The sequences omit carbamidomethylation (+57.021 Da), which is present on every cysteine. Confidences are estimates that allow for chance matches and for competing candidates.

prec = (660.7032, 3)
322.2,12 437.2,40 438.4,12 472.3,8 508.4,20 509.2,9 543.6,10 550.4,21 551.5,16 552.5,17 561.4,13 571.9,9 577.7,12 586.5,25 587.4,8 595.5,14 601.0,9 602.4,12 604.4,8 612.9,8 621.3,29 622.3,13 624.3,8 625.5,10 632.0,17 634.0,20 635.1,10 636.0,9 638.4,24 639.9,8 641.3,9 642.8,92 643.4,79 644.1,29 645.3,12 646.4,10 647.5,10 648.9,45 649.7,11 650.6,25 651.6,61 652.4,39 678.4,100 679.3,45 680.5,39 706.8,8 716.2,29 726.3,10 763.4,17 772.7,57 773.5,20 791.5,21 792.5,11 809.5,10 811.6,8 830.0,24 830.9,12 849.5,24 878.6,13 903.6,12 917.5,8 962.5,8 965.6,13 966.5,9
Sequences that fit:
  HPALLLVDGVSSIGALDFR (near certain, 99%)
Modifications: none
Formula: C90H146N24O26
Monoisotopic mass: 1979.0840 Da
Mass error: +1.9 ppm
Cleavages seen: 10 of 18
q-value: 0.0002
Residues whose order the peaks leave open: H1-D8, G9-V10
Annotated peaks:
* 322.2 = y2
* 437.2 = y3
* 438.4 = y3 isotope
* 508.4 = b10(2+)
* 550.4 = y4
* 561.4 = y11(2+)
* 595.5 = b12(2+)
* 621.3 = y5
* 622.3 = y5 isotope
* 678.4 = y6
* 679.3 = y6 isotope
* 716.2 = b15(2+) or y14-H2O(2+)
* 772.7 = b16(2+)
* 791.5 = y7
* 792.5 = y7 isotope
* 830.0 = b17(2+)
* 878.6 = y8
* 903.6 = b18(2+)
* 965.6 = y9
* 966.5 = y9 isotope

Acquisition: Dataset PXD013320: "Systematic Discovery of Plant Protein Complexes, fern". organism=Ceratopteris richardii. Recorded for this sample: run type: fraction series; material: frond extract; extract: native extract, size exclusion chromatography. Cleaved with trypsin. The mass spectrometer used for acquisition was Orbitrap Fusion. Fragment tolerance: 0.5 m/z.